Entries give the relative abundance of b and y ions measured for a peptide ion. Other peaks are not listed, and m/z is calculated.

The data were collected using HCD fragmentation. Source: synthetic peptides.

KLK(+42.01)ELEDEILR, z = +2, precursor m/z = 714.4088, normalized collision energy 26
175.119 27 y1
242.186 23 b2
288.203 9 y2
401.287 19 y3
412.292 35 b3
530.330 55 y4
541.334 20 b4
593.819 43 y9++
645.357 28 y5
650.361 43 y10++
654.419 17 b5
774.399 45 y6
783.461 13 b6
887.483 57 y7
898.488 36 b7
1016.526 82 y8
1027.531 16 b8
1140.615 12 b9
1186.631 100 y9
1253.699 14 b10
1299.715 57 y10

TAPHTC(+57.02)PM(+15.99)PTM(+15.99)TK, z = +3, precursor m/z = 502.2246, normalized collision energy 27
147.113 1 y1
173.092 33 b2
248.160 2 y2
297.152 5 y5++
334.645 5 b6++
383.171 18 b7++
395.196 2 y3
407.204 1 b4
419.196 23 y7++
456.689 10 b8++
508.251 2 b5
593.296 79 y5
618.265 9 y10++
666.791 100 y11++
668.282 17 b6
702.309 10 y12++
837.384 6 y7
912.370 2 b8
997.415 2 y8
1098.463 6 y9

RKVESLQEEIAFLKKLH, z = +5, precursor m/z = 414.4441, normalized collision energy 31
156.077 100 y1
257.161 5 b4++
263.179 2 y4++
269.161 24 y2
285.203 4 b2
300.677 16 b5++
319.721 19 y5++
323.880 3 y8+++
357.219 52 b6++
384.272 7 b3
393.255 54 y6++
397.256 26 y3
421.248 19 b7++
428.774 100 y7++
485.316 53 y8++
485.769 4 b8++
513.314 25 b4
525.351 36 y4
549.837 12 y9++
600.346 14 b5
614.358 7 y10++
638.435 25 y5
713.430 9 b6
785.503 12 y6
841.489 2 b7
856.540 9 y7

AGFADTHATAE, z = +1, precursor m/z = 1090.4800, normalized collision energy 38
129.066 4 b2
148.060 9 y1
219.098 9 y2
276.134 100 b3
320.145 9 y3
347.171 27 b4
462.198 25 b5
528.241 29 y5
563.246 31 b6
700.305 83 b7
771.342 42 b8
872.390 8 b9

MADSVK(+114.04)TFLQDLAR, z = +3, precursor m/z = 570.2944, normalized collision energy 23
175.119 4 y1
203.085 30 b2
246.156 5 y2
301.666 5 y5++
318.112 11 b3
358.208 10 y6++
359.240 7 y3
373.679 3 b6++
405.144 6 b4
424.203 2 b7++
431.743 6 y7++
474.267 26 y4
482.267 7 y8++
497.737 7 b8++
504.212 10 b5
554.279 17 b9++
602.326 56 y5
603.336 53 y9++
618.308 6 b10++
652.870 15 y10++
675.822 2 b11++
696.386 22 y11++
715.410 33 y6
746.350 8 b6
753.899 100 y12++
789.418 70 y13++
847.398 6 b7
862.478 12 y7
963.526 14 y8
994.466 9 b8
1107.550 3 b9
1205.664 2 y9

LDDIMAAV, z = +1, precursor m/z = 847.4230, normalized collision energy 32
189.123 7 y2
229.118 14 b2
260.160 2 y3
344.145 100 b3
391.201 3 y4
457.229 14 b4
588.270 4 b5
659.307 5 b6
730.344 2 b7

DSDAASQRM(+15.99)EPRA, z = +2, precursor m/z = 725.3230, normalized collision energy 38
203.066 6 b2
246.156 1 y2
318.093 21 b3
343.209 100 y3
389.130 13 b4
460.167 4 b5
472.251 4 y4
531.261 4 y9++
547.199 1 b6
566.780 15 y10++
619.287 2 y5
667.810 10 y12++
680.799 3 b12++
831.359 5 b8
1107.437 7 b10

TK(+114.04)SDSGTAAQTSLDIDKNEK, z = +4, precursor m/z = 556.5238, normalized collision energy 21
147.113 2 y1
317.146 3 b5++
344.193 6 b2
396.180 14 b7++
430.889 6 y11+++
431.225 5 b3
431.699 13 b8++
454.568 13 y12+++
467.217 12 b9++
478.247 17 y13+++
487.761 4 y8++
511.930 11 y14+++
518.293 3 y4
531.277 18 y9++
546.252 3 b4
581.801 66 y10++
633.284 7 b5
645.830 75 y11++
681.349 100 y12++
690.305 22 b6
716.868 74 y13++
746.404 3 y6
767.391 11 y14++
791.353 24 b7
795.902 2 y15++
839.418 2 y16++
861.431 3 y7
862.390 16 b8
933.427 5 b9

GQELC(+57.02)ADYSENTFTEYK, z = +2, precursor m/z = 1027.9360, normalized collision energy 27
147.113 5 y1
186.087 45 b2
310.176 17 y2
315.130 94 b3
428.214 15 b4
439.219 14 y3
540.266 20 y4
588.245 19 b5
687.335 26 y5
774.309 12 b7
788.383 13 y6
902.425 16 y7
1031.468 23 y8
1118.500 80 y9
1281.563 53 y10
1396.590 67 y11
1467.627 100 y12
1627.658 96 y13
1740.742 17 y14